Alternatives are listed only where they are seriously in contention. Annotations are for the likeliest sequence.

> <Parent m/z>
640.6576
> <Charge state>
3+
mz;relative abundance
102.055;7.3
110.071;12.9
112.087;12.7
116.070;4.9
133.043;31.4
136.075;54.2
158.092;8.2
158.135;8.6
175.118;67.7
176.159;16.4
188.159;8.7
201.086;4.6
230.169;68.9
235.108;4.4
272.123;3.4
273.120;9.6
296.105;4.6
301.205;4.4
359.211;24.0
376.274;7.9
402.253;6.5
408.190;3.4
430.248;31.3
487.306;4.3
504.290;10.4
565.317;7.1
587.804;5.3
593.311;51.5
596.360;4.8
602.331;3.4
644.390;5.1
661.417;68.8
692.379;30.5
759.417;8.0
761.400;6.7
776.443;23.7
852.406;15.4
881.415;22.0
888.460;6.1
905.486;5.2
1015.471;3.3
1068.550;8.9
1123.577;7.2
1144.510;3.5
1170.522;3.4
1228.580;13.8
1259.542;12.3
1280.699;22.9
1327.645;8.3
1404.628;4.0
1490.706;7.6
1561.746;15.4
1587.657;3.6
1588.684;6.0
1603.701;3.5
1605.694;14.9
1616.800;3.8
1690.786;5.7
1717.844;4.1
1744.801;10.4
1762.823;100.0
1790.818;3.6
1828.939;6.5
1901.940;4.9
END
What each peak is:
102.055  imm E
112.087  imm R-NH3
133.043  imm C(cam)
136.075  imm Y
158.092  y1-NH3
175.118  y1
230.169  whole tag
235.108  int. AY
359.211  b1
402.253  a2
430.248  b2
487.306  int. K(tmt)E
565.317  a3
593.311  b3
602.331  int. EDK(tmt)
644.390  y3-NH3
661.417  y3
692.379  b4
759.417  y4-NH3
776.443  y4
852.406  b5
888.460  y5-NH3
905.486  y5
1015.471  b6
1068.550  y6
1144.510  b7
1228.580  y7
1259.542  b8
1327.645  y8
1490.706  y9
1561.746  y10
1616.800  b9
Interpretation: (tmt)-EAYVC(cam)YEDK(tmt)ER (confidence 0.99)
Molecular formula: C78[13C]8H132N18[15N]2O27S
Monoisotopic mass: 1918.9501 Da
Precursor error: +0.5 ppm
Share of listed intensity explained: 65%
Bonds covered: 10 of 10
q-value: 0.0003
Protein match: Medium-chain acyl-CoA ligase ACSF2, mitochondrial (NEMVEDRAFT_v1g237955, A7RFX5)
Location: 87-97
Protein's organism: Nematostella vectensis

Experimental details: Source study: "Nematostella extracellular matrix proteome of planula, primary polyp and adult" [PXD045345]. Material from Nematostella vectensis was analysed. Sample details: material: decellularized mesoglea (extracellular matrix). For digestion, trypsin was used. Which instrument? Q Exactive.